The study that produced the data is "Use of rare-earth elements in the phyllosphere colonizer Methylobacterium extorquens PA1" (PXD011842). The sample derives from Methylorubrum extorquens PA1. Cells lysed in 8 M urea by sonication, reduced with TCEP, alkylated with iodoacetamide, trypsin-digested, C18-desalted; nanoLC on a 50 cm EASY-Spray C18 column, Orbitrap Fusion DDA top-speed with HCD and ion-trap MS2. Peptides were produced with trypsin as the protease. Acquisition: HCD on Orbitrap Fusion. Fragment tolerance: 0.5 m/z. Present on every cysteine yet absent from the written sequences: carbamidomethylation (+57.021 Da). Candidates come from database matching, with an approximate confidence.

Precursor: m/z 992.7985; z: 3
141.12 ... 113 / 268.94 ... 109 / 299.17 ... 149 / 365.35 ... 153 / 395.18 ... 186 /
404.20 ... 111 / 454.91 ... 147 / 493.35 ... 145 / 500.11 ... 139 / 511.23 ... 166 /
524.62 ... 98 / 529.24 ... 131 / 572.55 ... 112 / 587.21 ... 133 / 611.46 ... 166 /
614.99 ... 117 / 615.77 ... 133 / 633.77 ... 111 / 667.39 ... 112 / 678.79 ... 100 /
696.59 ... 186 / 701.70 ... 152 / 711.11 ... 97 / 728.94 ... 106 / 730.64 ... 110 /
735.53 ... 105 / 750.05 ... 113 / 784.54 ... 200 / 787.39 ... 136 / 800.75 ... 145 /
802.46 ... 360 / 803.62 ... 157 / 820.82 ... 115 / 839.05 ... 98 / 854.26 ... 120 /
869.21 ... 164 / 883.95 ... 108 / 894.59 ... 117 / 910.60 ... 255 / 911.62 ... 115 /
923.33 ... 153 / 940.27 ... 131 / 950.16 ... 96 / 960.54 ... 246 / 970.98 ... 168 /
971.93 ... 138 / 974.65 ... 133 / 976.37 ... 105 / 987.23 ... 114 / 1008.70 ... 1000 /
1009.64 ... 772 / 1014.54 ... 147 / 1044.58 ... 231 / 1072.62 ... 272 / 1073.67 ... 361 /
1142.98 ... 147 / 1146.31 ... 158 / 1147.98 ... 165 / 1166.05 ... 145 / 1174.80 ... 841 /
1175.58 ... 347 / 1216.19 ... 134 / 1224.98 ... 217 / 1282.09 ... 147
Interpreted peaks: y4 404.20 | y8 787.39 | y12(2+) 614.99 | y15(2+) +PDY 802.46 | y17(2+) +SE 910.60 | y19(2+) +PV 1008.70 | y21(2+) +GA 1072.62 | y22(2+) +M(ox) 1146.31 | y23(2+) +G 1174.80 | b5 529.24 | b10 960.54 | b15(2+) 735.53 | b5-H2O 511.23 | b7-H2O 667.39 | y20(3+) or y13(2+) 696.59
Candidate peptides:
1. ELGTQVGM(ox)GAPVSEPDYGQQKGPNDTAGR isolated at M+1 [very likely]
Monoisotopic mass: 2974.3727 Da | Share of listed intensity explained: 35% | Bonds covered: 11 of 28 | From protein: Uncharacterized protein (KEC54_21510, A0AAX3WC83) | Position in protein: 40-68 | Protein's organism: Methylorubrum extorquens | Neutral mass: 2975.374 Da (M+1 peak)